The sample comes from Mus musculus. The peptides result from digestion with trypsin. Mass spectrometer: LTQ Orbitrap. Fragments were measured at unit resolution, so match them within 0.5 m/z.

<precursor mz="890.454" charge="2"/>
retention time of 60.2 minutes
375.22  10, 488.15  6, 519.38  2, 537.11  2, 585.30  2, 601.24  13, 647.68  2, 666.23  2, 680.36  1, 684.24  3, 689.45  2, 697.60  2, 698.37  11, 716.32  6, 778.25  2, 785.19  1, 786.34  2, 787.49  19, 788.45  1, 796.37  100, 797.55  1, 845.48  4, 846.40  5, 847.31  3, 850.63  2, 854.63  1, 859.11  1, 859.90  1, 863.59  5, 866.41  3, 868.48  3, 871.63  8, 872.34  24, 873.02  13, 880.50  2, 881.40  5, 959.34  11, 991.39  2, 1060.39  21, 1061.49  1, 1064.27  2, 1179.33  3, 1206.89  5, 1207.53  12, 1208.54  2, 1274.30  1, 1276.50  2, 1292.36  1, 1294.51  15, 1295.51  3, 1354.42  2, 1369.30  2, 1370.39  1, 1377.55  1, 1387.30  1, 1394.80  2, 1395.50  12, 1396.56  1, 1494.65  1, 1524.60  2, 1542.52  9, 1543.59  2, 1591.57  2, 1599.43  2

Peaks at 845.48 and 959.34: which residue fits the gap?
The spacing comes out at 113.86. That corresponds to asparagine (N), residue mass 114.04.

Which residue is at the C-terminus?
It is arginine (R).

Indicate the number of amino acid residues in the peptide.
Peptide length = 16 residues.

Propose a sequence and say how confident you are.
STPVTSFTNEDLLHGR(+6.02)
Confidence: very strong
Other candidates: n/a

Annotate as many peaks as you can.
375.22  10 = y3, 488.15  6 = y4, 519.38  2 = ?, 537.11  2 = ?, 585.30  2 = ?, 601.24  13 = y5, 647.68  2 = ?, 666.23  2 = ?, 680.36  1 = ?, 684.24  3 = ?, 689.45  2 = y12-H2O 2+, 697.60  2 = ?, 698.37  11 = y12 2+, 716.32  6 = y6, 778.25  2 = ?, 785.19  1 = ?, 786.34  2 = ?, 787.49  19 = y14-H2O 2+, 788.45  1 = ?, 796.37  100 = y14 2+, 797.55  1 = ?, 845.48  4 = y7, 846.40  5 = ?, 847.31  3 = ?, 850.63  2 = ?, 854.63  1 = ?, 859.11  1 = ?, 859.90  1 = ?, 863.59  5 = ?, 866.41  3 = ?, 868.48  3 = ?, 871.63  8 = ?, 872.34  24 = ?, 873.02  13 = ?, 880.50  2 = ?, 881.40  5 = precursor-H2O 2+, 959.34  11 = y8, 991.39  2 = ?, 1060.39  21 = y9, 1061.49  1 = y9 isotope, 1064.27  2 = ?, 1179.33  3 = b11, 1206.89  5 = ?, 1207.53  12 = y10, 1208.54  2 = y10 isotope, 1274.30  1 = ?, 1276.50  2 = ?, 1292.36  1 = ?, 1294.51  15 = y11, 1295.51  3 = y11 isotope, 1354.42  2 = ?, 1369.30  2 = ?, 1370.39  1 = ?, 1377.55  1 = ?, 1387.30  1 = ?, 1394.80  2 = ?, 1395.50  12 = y12, 1396.56  1 = y12 isotope, 1494.65  1 = ?, 1524.60  2 = ?, 1542.52  9 = b14, 1543.59  2 = b14 isotope, 1591.57  2 = ?, 1599.43  2 = ?